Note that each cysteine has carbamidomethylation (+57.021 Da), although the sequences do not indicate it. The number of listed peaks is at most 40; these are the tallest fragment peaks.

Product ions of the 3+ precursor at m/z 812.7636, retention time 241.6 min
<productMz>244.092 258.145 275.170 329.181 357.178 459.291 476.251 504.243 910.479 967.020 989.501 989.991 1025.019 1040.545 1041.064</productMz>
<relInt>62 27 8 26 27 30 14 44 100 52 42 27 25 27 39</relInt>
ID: AGDLFIGKEEASLRDIFDALQK (confidence 90%)
Modifications: none | Monoisotopic mass: 2435.2696 Da | Precursor mass error: -0.3 ppm | Bond coverage: 7 of 21 | Protein: 2-oxoglutarate dehydrogenase E1 component (sucA, Q88FA9) | Taxon: Pseudomonas putida | Measured neutral mass: 2435.269 Da | Order not fixed by the main ion series: A1-D3, G7-D18, Q21-K22
Fragment ions: 244.09 b3; 258.15 y2-NH3; 275.17 y2; 329.18 a4; 357.18 b4; 459.29 y4; 476.25 a5; 504.24 b5; 910.48 y16++; 967.02 y17++; 989.50 b18++; 1025.02 b19++; 1040.55 y18++

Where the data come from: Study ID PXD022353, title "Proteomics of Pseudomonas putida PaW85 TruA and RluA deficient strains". The material is from Pseudomonas putida KT2440. Sample details: strain: PaW85 (KT2440 isogenic); material: whole cells; genotype: truA deletion; medium: M9 glucose + casamino acids; time: mid-log phase. The digesting enzyme was trypsin. Tandem mass spectra were obtained on LTQ Orbitrap XL.